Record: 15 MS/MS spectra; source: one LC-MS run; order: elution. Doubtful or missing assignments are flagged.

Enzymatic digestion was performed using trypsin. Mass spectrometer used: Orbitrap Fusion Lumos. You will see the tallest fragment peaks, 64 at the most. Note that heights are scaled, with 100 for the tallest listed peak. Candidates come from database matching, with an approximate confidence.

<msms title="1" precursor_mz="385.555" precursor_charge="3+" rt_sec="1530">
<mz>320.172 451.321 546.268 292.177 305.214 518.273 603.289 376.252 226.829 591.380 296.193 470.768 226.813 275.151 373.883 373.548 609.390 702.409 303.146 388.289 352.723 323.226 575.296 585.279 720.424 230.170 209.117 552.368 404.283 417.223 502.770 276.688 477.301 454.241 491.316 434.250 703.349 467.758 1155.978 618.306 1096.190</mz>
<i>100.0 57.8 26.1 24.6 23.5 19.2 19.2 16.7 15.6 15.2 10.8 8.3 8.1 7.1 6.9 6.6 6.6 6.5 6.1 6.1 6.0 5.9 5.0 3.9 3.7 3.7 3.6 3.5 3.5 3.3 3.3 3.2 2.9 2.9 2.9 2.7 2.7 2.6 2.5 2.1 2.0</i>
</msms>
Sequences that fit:
#1 RYPEGTK(+304.21) (0.98)
Peak labels:
y1: 451.321
y2: 552.368
y2^2+: 276.688
y3: 609.390
b2: 320.172
b3: 417.223
b3^2+: 209.117
b4: 546.268
b5: 603.289
y3-18: 591.380
y3-18^2+: 296.193
y4-18: 720.424
b2-17: 303.146
b5-18: 585.279
a2: 292.177
a4: 518.273
a5: 575.296
tag ion: 305.214

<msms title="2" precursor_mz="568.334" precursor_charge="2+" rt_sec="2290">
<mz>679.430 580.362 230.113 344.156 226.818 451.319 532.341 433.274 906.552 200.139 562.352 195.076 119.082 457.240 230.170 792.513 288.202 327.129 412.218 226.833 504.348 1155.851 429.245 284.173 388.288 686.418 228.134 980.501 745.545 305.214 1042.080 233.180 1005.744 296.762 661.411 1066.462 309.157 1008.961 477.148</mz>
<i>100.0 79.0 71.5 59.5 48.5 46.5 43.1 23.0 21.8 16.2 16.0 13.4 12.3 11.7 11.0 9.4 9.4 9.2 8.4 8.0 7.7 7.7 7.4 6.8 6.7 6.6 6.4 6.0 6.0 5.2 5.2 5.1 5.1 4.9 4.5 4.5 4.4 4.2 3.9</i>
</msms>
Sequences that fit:
#1 TQNIVEK(+304.21) (0.99)
Peak labels:
y1: 451.319
y2: 580.362
y3: 679.430
y4: 792.513
y5: 906.552
b2: 230.113
b3: 344.156
b4: 457.240
y2-18: 562.352
b3-17: 327.129
a4: 429.245
int(NI-28): 200.139
int(NI): 228.134
tag ion: 305.214

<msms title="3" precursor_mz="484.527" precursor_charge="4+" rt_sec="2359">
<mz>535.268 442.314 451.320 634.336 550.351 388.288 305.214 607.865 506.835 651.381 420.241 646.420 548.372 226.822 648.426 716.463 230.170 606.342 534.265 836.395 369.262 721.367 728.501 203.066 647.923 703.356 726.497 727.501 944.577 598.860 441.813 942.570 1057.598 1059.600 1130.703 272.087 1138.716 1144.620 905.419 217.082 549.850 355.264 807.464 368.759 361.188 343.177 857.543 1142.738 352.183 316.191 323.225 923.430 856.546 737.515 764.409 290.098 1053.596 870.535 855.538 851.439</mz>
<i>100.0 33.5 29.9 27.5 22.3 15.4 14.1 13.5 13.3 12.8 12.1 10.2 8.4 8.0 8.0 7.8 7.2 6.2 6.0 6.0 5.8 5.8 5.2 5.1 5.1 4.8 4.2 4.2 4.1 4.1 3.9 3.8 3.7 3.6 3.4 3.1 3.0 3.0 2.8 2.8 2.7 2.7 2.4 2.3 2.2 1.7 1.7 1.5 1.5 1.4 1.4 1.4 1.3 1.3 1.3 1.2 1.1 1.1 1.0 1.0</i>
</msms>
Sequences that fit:
#1 (+304.21)-N(+0.98)DVSDSEK(+304.21)K(+304.21) (0.99)
Peak labels:
y1: 451.320
y2^2+: 442.314
y3^2+: 506.835
y4^2+: 550.351
y5^2+: 607.865
y6^2+: 651.381
b1: 420.241
b2: 535.268
b3: 634.336
b4: 721.367
b5: 836.395
b6: 923.430
y5-18^2+: 598.860
b4-18: 703.356
b6-18: 905.419
a3: 606.342
int(SD): 203.066
int(SE): 217.082
int(SDS-18): 272.087
int(SDS): 290.098
int(DSEK(+304.21)): 764.409
tag ion: 305.214

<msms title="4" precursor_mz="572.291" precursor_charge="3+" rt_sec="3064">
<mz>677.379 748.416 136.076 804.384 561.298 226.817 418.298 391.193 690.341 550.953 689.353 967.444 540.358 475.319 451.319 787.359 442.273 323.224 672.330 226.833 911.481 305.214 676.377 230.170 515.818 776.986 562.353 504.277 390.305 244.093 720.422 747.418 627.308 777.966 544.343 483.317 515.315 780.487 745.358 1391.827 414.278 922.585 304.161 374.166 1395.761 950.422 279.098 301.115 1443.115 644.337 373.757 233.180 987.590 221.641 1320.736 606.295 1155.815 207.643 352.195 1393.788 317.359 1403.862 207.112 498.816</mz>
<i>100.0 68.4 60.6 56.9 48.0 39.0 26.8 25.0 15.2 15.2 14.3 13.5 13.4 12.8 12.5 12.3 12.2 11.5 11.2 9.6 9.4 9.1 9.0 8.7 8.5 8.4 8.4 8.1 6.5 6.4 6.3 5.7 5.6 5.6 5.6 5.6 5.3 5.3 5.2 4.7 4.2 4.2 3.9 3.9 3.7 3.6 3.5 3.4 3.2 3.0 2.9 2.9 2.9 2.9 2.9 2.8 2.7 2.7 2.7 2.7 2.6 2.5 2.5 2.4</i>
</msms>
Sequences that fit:
#1 (+304.21)-IGSDAYNQ(+0.98)GLSER (0.80)
#2 (+304.21)-IGSDAYN(+0.98)QGLSER (0.15)
Peak labels, assuming the first:
y2: 304.161
y3: 391.193
y4: 504.277
y5: 561.298
y6: 690.341
y7: 804.384
y8: 967.444
b1: 418.298
b2: 475.319
b3: 562.353
b4: 677.379
b5: 748.416
b6: 911.481
y3-17: 374.166
y6-18: 672.330
y7-17: 787.359
y8-17: 950.422
b3-18: 544.343
a1: 390.305
a5: 720.422
int(NQ(+0.98)): 244.093
int(NQ(+0.98)G): 301.115
imm(Y): 136.076
tag ion: 305.214

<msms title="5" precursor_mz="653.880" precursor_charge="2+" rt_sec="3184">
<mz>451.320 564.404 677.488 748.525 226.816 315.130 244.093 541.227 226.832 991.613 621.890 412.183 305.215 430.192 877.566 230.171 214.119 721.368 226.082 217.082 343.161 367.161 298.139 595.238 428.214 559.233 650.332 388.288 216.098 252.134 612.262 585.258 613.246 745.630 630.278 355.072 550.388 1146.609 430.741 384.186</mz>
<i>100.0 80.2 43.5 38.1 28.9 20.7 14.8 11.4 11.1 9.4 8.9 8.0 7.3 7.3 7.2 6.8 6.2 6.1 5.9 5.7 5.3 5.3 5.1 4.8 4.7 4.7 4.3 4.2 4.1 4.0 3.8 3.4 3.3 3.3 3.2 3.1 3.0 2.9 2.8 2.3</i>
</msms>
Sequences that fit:
#1 ESVNEALIK(+304.21) (0.99)
Peak labels:
y1: 451.320
y2: 564.404
y3: 677.488
y4: 748.525
y5: 877.566
y6: 991.613
b2: 217.082
b4: 430.192
b5: 559.233
b6: 630.278
b3-18: 298.139
b4-18: 412.183
b5-18: 541.227
b6-18: 612.262
b6-17: 613.246
int(VN): 214.119
int(NE-28): 216.098
int(NE-18): 226.082
int(NE): 244.093
int(NEA): 315.130
int(VNE): 343.161
int(NEAL): 428.214
tag ion: 305.215

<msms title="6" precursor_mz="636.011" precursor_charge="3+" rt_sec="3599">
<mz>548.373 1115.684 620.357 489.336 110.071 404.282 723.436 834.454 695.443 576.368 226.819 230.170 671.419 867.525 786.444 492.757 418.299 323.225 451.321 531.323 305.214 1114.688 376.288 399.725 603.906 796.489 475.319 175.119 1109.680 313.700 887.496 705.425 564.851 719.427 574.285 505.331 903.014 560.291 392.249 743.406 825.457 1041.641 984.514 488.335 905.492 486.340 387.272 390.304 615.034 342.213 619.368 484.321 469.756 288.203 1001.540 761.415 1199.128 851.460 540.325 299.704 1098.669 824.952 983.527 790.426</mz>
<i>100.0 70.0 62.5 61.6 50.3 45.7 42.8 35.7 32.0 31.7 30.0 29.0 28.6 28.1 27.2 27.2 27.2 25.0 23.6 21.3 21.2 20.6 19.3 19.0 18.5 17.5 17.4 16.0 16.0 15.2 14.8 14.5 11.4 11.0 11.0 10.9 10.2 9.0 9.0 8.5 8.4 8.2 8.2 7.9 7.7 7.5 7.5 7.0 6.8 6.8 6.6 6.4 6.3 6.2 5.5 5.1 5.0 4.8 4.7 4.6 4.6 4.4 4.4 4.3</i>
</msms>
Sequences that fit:
#1 (+304.21)-SLDVDANTN(+0.98)GQVVIR (0.99)
Peak labels:
y1: 175.119
y2: 288.203
y3: 387.272
y4: 486.340
y6: 671.419
y7: 786.444
y8: 887.496
y9: 1001.540
b1: 392.249
b2: 505.331
b3: 620.357
b4: 719.427
b5: 834.454
b6: 905.492
y9-18: 983.527
y9-17: 984.514
y9-17^2+: 492.757
tag ion: 305.214

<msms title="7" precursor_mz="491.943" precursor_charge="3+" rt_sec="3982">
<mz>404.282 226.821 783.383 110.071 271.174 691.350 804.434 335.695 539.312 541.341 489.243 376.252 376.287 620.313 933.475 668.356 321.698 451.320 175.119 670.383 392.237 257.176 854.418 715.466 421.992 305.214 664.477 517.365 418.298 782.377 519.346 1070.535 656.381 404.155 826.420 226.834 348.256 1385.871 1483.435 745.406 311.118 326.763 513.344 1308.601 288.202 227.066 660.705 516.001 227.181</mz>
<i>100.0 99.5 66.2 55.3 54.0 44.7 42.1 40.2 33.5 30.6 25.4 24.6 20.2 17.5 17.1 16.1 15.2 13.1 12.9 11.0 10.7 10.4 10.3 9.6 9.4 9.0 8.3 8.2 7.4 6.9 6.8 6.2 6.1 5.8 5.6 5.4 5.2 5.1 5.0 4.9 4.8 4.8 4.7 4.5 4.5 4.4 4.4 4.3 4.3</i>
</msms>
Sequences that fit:
#1 (+304.21)-VHELANW(+31.99)LR (0.90)
Peak labels:
y1: 175.119
y2: 288.202
y4: 620.313
y5: 691.350
y6: 804.434
y7: 933.475
y8: 1070.535
b1: 404.282
b2: 541.341
b2^2+: 271.174
b3: 670.383
b3^2+: 335.695
b4^2+: 392.237
y3-17: 489.243
a1: 376.287
a2: 513.344
int(ANW(+31.99)): 404.155
imm(H): 110.071
tag ion: 305.214

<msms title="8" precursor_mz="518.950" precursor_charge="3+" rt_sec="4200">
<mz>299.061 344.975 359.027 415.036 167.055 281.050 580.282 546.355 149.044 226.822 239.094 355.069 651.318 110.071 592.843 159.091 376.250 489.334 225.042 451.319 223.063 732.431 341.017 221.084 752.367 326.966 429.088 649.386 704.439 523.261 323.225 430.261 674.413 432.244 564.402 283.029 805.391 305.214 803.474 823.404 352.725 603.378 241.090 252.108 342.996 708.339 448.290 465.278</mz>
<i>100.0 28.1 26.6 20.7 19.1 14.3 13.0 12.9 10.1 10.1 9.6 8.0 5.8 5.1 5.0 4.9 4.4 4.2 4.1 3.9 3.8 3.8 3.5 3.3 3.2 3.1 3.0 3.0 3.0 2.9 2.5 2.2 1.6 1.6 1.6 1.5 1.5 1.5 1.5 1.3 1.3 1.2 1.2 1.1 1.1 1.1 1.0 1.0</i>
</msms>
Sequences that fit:
#1 (+304.21)-ALGWATAGGSGFR (0.99)
Peak labels:
y5: 523.261
y6: 580.282
y7: 651.318
y8: 752.367
y9: 823.404
b1: 376.250
b2: 489.334
b3: 546.355
b4: 732.431
b5: 803.474
y9-18: 805.391
a4: 704.439
imm(W): 159.091
tag ion: 305.214

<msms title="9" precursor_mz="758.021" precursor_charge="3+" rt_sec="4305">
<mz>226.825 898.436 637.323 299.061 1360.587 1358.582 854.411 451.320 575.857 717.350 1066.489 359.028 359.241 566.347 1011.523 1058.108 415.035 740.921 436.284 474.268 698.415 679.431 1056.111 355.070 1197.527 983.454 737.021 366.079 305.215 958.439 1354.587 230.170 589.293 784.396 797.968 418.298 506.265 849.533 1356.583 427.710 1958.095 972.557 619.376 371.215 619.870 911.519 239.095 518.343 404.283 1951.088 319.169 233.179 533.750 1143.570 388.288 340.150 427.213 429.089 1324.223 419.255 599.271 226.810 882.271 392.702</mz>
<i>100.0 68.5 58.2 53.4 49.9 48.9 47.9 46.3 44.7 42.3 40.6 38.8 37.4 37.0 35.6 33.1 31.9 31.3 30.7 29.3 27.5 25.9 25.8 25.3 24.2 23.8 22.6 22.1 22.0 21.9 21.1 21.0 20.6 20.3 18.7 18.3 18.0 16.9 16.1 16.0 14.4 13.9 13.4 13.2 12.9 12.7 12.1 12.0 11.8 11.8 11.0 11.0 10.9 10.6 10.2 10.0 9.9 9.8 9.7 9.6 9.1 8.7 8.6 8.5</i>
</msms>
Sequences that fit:
#1 (+304.21)-NW(+31.99)FNLMM(+15.99)EHQDDLAR (0.45)
#2 (+304.21)-NW(+31.99)FNLM(+15.99)MEHQDDLAR (0.40)
Peak labels, assuming the first:
y3: 359.241
y4: 474.268
y5: 589.293
y6: 717.350
y7: 854.411
y7^2+: 427.710
y8: 983.454
b1: 419.255
b2: 637.323
b3: 784.396
b4: 898.436
b5: 1011.523
y9-64: 1066.489
y10-64: 1197.527
tag ion: 305.215

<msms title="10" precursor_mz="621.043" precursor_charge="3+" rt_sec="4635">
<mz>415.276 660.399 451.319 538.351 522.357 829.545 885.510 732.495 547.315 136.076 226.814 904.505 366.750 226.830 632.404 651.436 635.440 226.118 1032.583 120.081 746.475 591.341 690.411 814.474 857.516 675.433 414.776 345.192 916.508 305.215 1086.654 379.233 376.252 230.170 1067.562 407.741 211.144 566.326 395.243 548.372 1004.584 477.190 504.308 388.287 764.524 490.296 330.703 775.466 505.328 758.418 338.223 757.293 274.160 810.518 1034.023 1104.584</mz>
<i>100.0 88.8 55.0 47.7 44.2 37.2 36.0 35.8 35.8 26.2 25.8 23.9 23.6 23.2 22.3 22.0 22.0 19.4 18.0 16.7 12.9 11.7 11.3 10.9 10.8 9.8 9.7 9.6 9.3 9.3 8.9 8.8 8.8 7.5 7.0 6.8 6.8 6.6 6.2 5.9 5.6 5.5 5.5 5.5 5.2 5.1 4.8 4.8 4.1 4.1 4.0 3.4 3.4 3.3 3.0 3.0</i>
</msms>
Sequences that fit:
#1 (+304.21)-GQGLPGAFPPLAK(+304.21) (0.99)
Peak labels:
y1: 451.319
y2: 522.357
y3: 635.440
y4: 732.495
y4^2+: 366.750
y5: 829.545
y5^2+: 415.276
b2: 490.296
b3: 547.315
b4: 660.399
b6: 814.474
b7: 885.510
b8: 1032.583
y2-17: 505.328
a4: 632.404
a7: 857.516
a8: 1004.584
int(LP): 211.144
int(PGA): 226.118
int(PPLA): 379.233
imm(F): 120.081
tag ion: 305.215

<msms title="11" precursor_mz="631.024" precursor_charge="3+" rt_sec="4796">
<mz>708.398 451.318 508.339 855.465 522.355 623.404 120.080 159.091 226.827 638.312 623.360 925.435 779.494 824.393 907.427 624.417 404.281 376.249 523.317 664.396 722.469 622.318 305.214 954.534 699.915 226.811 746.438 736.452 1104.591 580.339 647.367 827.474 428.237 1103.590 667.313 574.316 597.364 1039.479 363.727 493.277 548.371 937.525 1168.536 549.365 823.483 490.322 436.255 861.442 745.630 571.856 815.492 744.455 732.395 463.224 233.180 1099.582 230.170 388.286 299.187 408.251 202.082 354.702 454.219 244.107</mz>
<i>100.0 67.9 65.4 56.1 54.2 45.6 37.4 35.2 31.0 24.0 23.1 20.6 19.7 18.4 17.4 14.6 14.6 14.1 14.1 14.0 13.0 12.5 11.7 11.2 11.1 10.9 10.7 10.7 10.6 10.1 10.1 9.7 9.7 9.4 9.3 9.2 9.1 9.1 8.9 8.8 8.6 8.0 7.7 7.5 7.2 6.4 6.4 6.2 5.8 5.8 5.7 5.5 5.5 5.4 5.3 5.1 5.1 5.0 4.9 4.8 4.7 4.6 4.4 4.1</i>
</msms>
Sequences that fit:
#1 (+304.21)-AFGQFVNSLN(+0.98)GK(+304.21) (0.99)
Peak labels:
y1: 451.318
y2: 508.339
y3: 623.360
y4: 736.452
y5: 823.483
y6: 937.525
b1: 376.249
b2: 523.317
b3: 580.339
b4: 708.398
b5: 855.465
b6: 954.534
a5: 827.474
int(NS): 202.082
imm(F): 120.080
tag ion: 305.214

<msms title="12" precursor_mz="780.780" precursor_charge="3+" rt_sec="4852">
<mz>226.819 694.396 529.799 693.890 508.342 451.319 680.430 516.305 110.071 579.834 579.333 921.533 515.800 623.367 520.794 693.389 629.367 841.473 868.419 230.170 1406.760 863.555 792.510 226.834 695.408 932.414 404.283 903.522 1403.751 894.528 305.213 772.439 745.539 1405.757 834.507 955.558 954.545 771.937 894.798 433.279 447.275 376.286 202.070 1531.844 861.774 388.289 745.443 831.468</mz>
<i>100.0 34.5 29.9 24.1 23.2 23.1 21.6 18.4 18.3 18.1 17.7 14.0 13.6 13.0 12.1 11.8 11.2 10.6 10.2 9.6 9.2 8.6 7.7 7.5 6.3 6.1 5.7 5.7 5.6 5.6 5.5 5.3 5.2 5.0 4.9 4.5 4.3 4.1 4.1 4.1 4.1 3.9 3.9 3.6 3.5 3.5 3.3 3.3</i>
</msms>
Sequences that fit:
#1 (+304.21)-VLYPGSHVVEIFAN(+0.98)GK(+304.21) at M+1 (0.90)
Peak labels:
y1: 451.319
y2: 508.342
y3: 623.367
y4: 694.396
y5: 841.473
y6: 954.545
b1: 404.283
b3: 680.430
b5: 834.507
b6: 921.533
b7^2+: 529.799
b8^2+: 579.333
b10^2+: 693.389
b6-18: 903.522
b7-18^2+: 520.794
a1: 376.286
imm(H): 110.071
tag ion: 305.213
b8^2+ isotope: 579.834
b10^2+ isotope: 693.890

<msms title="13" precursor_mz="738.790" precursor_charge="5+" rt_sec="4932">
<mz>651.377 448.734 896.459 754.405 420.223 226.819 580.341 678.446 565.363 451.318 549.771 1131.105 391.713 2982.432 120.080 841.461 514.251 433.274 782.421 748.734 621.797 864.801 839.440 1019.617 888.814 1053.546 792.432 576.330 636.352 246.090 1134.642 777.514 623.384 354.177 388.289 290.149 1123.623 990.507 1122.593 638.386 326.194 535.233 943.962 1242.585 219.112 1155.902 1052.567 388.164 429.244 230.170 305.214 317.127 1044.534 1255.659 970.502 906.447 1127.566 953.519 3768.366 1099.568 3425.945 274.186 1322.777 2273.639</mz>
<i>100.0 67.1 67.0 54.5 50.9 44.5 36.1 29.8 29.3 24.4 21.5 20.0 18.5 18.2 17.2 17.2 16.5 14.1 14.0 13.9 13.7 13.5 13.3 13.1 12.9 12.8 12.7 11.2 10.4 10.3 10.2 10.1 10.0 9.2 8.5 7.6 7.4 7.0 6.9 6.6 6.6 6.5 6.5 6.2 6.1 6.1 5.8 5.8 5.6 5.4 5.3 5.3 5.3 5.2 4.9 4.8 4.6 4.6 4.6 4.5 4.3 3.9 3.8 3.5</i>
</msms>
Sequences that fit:
#1 (+304.21)-GAFAMGGMAAFIPSK(+304.21)DEEHN(+0.98)NQVLNK(+304.21) (0.95)
Peak labels:
y1: 451.318
y2: 565.363
y3: 678.446
y4: 777.514
y6: 1019.617
y7: 1134.642
y8^2+: 636.352
y14^2+: 1131.105
y14^3+: 754.405
y17^3+: 864.801
b2: 433.274
b3: 580.341
b4: 651.377
b5: 782.421
b6: 839.440
b7: 896.459
y14-17^2+: 1122.593
a4: 623.384
int(AF): 219.112
int(MGG): 246.090
int(AFA): 290.149
int(AMGG): 317.127
int(PSK(+304.21)DEE): 990.507
imm(F): 120.080
tag ion: 305.214

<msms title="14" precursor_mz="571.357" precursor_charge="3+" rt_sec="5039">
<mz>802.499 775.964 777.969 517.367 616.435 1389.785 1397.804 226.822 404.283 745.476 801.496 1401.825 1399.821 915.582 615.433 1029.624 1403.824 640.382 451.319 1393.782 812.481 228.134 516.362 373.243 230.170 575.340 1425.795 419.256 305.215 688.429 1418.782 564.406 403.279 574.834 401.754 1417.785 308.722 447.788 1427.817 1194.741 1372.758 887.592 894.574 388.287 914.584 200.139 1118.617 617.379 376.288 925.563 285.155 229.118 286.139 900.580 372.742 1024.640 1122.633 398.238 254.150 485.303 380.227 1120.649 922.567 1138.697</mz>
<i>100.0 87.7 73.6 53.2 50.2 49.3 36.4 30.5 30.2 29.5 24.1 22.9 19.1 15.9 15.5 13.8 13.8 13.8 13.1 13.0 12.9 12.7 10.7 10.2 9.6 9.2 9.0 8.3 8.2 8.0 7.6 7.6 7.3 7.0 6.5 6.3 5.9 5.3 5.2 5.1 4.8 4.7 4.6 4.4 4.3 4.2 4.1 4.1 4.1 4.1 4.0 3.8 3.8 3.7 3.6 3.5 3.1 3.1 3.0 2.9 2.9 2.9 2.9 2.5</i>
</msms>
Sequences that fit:
#1 (+304.21)-NVGLVLPELK(+304.21) + a sodium ion in place of a proton (+21.982 Da) (site open) (0.40)
#2 something unlisted (0.60)
Peak labels:
y1: 451.319
y2: 564.406
y4: 812.481
y5: 925.563
y6: 1024.640
y8: 1194.741
b1: 419.256
b3: 575.340
b4: 688.429
b6: 900.580
tag ion: 305.215

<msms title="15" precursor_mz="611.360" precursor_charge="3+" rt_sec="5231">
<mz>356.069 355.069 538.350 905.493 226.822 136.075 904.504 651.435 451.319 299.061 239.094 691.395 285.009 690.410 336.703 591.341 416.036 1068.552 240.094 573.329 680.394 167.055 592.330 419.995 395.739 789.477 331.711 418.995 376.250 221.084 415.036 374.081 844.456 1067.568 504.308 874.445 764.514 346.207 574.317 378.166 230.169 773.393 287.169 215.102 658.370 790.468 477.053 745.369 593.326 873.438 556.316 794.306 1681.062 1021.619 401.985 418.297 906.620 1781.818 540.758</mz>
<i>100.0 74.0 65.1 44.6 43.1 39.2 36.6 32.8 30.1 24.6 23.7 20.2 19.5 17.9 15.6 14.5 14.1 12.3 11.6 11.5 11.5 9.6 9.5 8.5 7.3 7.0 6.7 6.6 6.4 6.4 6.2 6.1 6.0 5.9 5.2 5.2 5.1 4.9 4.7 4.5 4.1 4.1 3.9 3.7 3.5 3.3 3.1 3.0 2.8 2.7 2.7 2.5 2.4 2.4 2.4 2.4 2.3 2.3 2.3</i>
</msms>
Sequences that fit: unknown